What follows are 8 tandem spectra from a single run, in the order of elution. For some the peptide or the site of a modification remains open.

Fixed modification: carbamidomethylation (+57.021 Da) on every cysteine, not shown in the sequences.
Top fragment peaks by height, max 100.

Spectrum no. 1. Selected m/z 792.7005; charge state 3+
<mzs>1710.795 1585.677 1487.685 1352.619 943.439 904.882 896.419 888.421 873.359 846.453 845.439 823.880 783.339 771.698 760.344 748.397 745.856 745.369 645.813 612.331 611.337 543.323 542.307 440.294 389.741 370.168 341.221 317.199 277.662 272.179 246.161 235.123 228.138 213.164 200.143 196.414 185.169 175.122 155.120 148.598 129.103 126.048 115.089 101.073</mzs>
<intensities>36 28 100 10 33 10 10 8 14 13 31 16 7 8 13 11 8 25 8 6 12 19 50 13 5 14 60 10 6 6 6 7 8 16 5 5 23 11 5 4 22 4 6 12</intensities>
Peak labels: y1+ = 175.122 | y2+ = 246.161 | y3+ = 317.199 | y5+ = 542.307 | y8+ = 943.439 | y15++ = 904.882 | b2+ = 213.164 | b3+ = 341.221 | b4+ = 440.294 | y6-H3PO4+ = 611.337 | y7-H3PO4+ = 748.397 | y8-H3PO4+ = 845.439 | a2+ = 185.169 | immonium Q = 101.073
Assignment: VLQVKPM[Oxidation]DM[Oxidation]EETPHS[Phospho]PQAAR
Posterior probability: 90%
Close rivals: none
Theoretical neutral mass: 2375.0651 Da; Protein: RNA-binding protein 33 (Rbm33, Q9CXK9); Position in protein: 988-1007; Order not shown by the fragments: V1-L2, P6-T12, P13-S15, P16-Q17

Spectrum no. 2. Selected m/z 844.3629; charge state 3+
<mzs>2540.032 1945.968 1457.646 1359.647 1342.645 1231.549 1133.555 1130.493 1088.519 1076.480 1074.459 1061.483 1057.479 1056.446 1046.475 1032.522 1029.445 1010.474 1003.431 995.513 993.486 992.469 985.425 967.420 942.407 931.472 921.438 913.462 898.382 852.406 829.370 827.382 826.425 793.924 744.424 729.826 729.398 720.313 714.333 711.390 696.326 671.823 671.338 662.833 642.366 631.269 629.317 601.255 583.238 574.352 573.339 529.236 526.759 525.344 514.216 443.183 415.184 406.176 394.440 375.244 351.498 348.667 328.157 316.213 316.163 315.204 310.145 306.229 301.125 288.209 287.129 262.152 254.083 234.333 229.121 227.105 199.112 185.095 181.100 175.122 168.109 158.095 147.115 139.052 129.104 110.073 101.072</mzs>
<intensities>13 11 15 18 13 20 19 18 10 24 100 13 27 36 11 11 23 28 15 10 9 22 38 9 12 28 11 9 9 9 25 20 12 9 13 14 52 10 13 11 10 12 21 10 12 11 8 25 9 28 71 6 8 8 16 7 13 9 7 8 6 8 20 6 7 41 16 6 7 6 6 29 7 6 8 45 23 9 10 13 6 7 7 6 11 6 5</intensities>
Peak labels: y1+ = 175.122 | y2+ = 262.152 | y3+ = 375.244 | y5+ = 573.339 | y7+ = 827.382 | y8+ = 942.407 | y9+ = 1029.445 | y10+ = 1130.493 | y11+ = 1231.549 | y13+ = 1457.646 | b4+ = 443.183 | b5+ = 514.216 | b6+ = 601.255 | b6++ = 301.125 | b7+ = 714.333 | b8+ = 829.370 | b8++ = 415.184 | b10+ = 1003.431 | b11+ = 1074.459 | y1-NH3+ = 158.095 | y6-H3PO4+ = 642.366 | y7-H3PO4+ = 729.398 | y9-H3PO4+ = 931.472 | y10-H3PO4+ = 1032.522 | y11-H3PO4+ = 1133.555 | y13-H3PO4+ = 1359.647 | y13-H2O++ = 720.313 | b6-H2O+ = 583.238 | b7-H2O+ = 696.326 | b7-H2O++ = 348.667 | b8-H2O++ = 406.176 | b9-H2O+ = 898.382 | b10-H2O+ = 985.425 | b11-CH4SO+ = 1010.474 | b11-H2O+ = 1056.446 | a11+ = 1046.475 | PET-H2O internal = 310.145 | PET internal = 328.157 | PETTSD internal = 631.269 | immonium H = 110.073
Assignment: HTGM[Oxidation]ASIDSSAPETTSDSS[Phospho]PTLSR
Posterior probability: 98%
Close rivals: none
Theoretical neutral mass: 2530.0531 Da; Protein: Zinc finger SWIM domain-containing protein 8 (Zswim8, Q3UHH1); Position in protein: 1140-1163; Order not shown by the fragments: H1-M4, P12-E13, S18-S19, P20-T21

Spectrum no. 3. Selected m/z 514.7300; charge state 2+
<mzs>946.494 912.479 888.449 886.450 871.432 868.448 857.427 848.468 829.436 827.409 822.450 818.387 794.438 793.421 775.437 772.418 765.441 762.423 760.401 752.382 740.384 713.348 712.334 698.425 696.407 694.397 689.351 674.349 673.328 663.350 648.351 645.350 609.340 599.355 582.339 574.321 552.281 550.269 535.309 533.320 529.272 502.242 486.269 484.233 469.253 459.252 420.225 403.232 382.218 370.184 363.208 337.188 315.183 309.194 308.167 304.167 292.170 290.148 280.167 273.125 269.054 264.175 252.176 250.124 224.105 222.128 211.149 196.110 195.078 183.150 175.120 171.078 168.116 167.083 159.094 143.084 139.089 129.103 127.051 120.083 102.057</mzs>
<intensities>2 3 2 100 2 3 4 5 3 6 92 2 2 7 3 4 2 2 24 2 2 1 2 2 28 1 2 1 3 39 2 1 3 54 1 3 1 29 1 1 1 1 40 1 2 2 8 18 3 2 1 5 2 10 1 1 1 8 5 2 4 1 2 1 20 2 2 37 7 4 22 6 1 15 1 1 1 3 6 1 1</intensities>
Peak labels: y1+ = 175.120 | y2+ = 290.148 | y3+ = 403.232 | y4+ = 550.269 | y5+ = 663.350 | y6+ = 760.401 | b2+ = 269.054 | y4-CH4SO+ = 486.269 | y5-CH4SO+ = 599.355 | y5-H2O+ = 645.350 | y6-CH4SO+ = 696.407 | y7-H3PO4+ = 829.436 | b2-H3PO4+ = 171.078
Assignment: TS[Phospho]PLM[Oxidation]LDR
Posterior probability: 90%
Close rivals: T[Phospho]SPLM[Oxidation]LDR, probability 10%
Theoretical neutral mass: 1027.4409 Da; Protein: Serine/arginine repetitive matrix protein 2 (Srrm2, Q8BTI8); Position in protein: 2350-2357; Order not shown by the fragments: T1-S2

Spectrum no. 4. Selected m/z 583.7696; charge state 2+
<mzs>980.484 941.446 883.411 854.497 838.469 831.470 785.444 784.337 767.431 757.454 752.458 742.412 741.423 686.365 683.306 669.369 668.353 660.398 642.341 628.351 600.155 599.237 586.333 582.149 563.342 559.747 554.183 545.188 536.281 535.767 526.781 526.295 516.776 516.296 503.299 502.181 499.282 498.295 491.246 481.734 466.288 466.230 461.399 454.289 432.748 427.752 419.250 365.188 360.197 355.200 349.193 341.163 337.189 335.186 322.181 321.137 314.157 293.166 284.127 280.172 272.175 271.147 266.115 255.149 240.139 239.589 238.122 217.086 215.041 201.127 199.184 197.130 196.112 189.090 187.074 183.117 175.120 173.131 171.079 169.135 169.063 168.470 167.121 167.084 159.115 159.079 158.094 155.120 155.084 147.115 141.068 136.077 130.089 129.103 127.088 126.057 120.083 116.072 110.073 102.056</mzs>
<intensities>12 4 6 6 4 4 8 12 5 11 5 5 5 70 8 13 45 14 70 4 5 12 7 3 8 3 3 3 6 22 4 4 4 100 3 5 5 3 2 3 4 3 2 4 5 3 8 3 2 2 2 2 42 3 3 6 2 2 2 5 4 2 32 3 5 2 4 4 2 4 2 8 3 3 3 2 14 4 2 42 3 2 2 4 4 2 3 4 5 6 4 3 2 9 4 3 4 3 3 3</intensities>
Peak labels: y1+ = 175.120 | y3+ = 419.250 | y4+ = 516.296 | y5+ = 683.306 | y6+ = 784.337 | y7+ = 883.411 | y8+ = 980.484 | b2+ = 187.074 | b3+ = 284.127 | y1-NH3+ = 158.094 | y5-H3PO4++ = 293.166 | y6-H3PO4+ = 686.365 | y7-H3PO4+ = 785.444 | y8-H2O++ = 481.734 | b2-H2O+ = 169.063 | b3-H2O+ = 266.115 | b4-H2O+ = 365.188 | b5-H2O+ = 466.230 | a1+ = 102.056 | a2+ = 159.079 | GPVT internal = 355.200 | immonium F = 120.083
Assignment: EGPVTS[Phospho]PPFR
Posterior probability: 98%
Close rivals: none
Theoretical neutral mass: 1165.5169 Da; Protein: Serine/threonine-protein kinase WNK1 (Wnk1, P83741); Position in protein: 1968-1977; Order not shown by the fragments: E1-G2, P8-F9

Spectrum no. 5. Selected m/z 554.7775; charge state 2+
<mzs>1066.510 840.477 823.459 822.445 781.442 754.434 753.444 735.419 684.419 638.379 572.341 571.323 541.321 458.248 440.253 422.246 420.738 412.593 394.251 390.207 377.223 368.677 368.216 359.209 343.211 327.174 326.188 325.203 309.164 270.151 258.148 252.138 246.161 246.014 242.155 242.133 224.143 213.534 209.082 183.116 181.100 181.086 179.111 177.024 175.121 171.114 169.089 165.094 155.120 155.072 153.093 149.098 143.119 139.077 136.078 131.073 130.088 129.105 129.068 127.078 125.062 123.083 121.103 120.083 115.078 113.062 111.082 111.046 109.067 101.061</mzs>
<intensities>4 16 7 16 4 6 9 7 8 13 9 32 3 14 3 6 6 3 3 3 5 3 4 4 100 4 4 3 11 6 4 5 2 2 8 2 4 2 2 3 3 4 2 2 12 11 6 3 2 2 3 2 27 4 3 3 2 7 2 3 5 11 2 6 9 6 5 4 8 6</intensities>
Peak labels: y1+ = 175.121 | y2+ = 246.161 | y3+ = 343.211 | y4+ = 458.248 | y5+ = 571.323 | y6+ = 684.419 | b2+ = 171.114 | b3+ = 258.148 | y3-H2O+ = 325.203 | y3-NH3+ = 326.188 | y7-H3PO4+ = 753.444 | y7-H3PO4++ = 377.223 | y8-H3PO4+ = 840.477 | y8-H3PO4++ = 420.738 | b4-H3PO4+ = 327.174 | b5-H3PO4+ = 440.253 | a2+ = 143.119
Assignment: GLSS[Phospho]ILDPAR
Posterior probability: 98%
Close rivals: none
Theoretical neutral mass: 1107.5325 Da; Protein: Rho guanine nucleotide exchange factor 1 (Arhgef1, Q61210); Position in protein: 262-271; Order not shown by the fragments: G1-L2

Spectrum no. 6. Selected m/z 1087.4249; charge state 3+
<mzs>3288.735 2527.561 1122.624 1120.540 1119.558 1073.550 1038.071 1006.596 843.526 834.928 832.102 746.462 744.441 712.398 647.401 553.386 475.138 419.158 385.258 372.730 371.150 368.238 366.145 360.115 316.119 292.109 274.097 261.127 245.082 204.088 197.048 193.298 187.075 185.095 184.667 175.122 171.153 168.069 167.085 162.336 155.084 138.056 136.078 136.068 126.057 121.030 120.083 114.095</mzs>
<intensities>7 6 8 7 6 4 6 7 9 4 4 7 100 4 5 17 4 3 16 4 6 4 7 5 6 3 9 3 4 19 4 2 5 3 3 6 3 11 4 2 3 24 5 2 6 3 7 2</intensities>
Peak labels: y1+ = 175.122 | y3+ = 385.258 | y5+ = 647.401 | y6+ = 744.441 | y6++ = 372.730 | y7+ = 843.526 | y8+ = 1006.596 | b2+ = 187.075 | b3+ = 316.119 | y3-NH3+ = 368.238 | DEDD internal = 475.138 | immonium Y = 136.078
Assignment: ADEAT[Phospho]AGGSRS[Phospho]EDEDEDDEDYVPYVPLR
Posterior probability: 25%
Close rivals: ADEAT[Phospho]AGGS[Phospho]RSEDEDEDDEDYVPYVPLR, probability 20%; ADEATAGGS[Phospho]RS[Phospho]EDEDEDDEDYVPYVPLR, probability 15%

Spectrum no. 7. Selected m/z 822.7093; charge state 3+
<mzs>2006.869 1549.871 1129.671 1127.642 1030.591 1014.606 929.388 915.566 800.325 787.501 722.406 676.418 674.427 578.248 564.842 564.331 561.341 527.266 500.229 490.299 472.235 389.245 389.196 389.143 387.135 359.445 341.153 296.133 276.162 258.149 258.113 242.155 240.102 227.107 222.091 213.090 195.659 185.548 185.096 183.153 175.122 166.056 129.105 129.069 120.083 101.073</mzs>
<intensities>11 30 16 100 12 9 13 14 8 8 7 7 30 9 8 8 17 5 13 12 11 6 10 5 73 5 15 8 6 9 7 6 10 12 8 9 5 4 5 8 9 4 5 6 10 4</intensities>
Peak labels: y2+ = 276.162 | y3+ = 389.245 | y4+ = 490.299 | y5+ = 561.341 | y6+ = 674.427 | y7+ = 787.501 | y8+ = 915.566 | y9+ = 1030.591 | y10+ = 1127.642 | y10++ = 564.331 | b2+ = 258.113 | y1-H2O+ = 129.105 | y2-H2O+ = 258.149 | b2-H2O+ = 240.102 | b3-CH4SO+ = 341.153 | b3-H2O+ = 387.135 | b4-H2O+ = 500.229 | b8-NH3+ = 929.388 | PD-CO internal = 185.096 | PD internal = 213.090 | PE internal = 227.107 | IQ internal = 242.155 | immonium Q = 101.073
Assignment: EQM[Oxidation]IQGQDS[Phospho]PEPDQLLATLEK
Posterior probability: 90%
Close rivals: none
Theoretical neutral mass: 2465.1033 Da; Protein: Serine/threonine-protein phosphatase 6 regulatory subunit 1 (Ppp6r1, Q7TSI3); Position in protein: 224-244; Order not shown by the fragments: E1-Q2, M3-E11, E20-K21

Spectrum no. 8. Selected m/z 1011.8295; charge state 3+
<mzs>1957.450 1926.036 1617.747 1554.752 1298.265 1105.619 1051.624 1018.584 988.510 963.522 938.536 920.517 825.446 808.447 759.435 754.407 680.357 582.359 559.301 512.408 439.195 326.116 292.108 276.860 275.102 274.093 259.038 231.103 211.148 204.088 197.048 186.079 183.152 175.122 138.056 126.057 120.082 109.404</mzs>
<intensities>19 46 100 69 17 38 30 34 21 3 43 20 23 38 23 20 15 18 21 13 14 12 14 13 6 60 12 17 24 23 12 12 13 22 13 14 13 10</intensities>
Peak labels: y1+ = 175.122 | y4+ = 559.301 | y14+ = 1617.747 | b2+ = 211.148 | b7+ = 754.407 | b9+ = 938.536 | b10+ = 1051.624 | b9-H2O+ = 920.517 | a2+ = 183.152
Assignment: LPLTEAELALIAT[Phospho]PPEDSDM[Oxidation]ASLQQQR
Posterior probability: 55%
Close rivals: none

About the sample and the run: The biological material was derived from Mus musculus. Cells lysed in SDS, S-trap digestion with trypsin, C18 desalting, Fe-NTA phosphopeptide enrichment on AssayMAP Bravo; nanoACQUITY C18 100-min gradient, Q Exactive positive mode DDA, PEAKS label-free quantitation. Sample details: strain: D10.G4.1 T cell line; material: CD4+ T cells; time: 10 min; medium: RPMI 1640 with 10% fetal bovine serum and IL-2; extract: Fe-NTA phosphopeptide enrichment of tryptic digest. Digestion protease: trypsin. Instrument for these spectra: Q Exactive HF.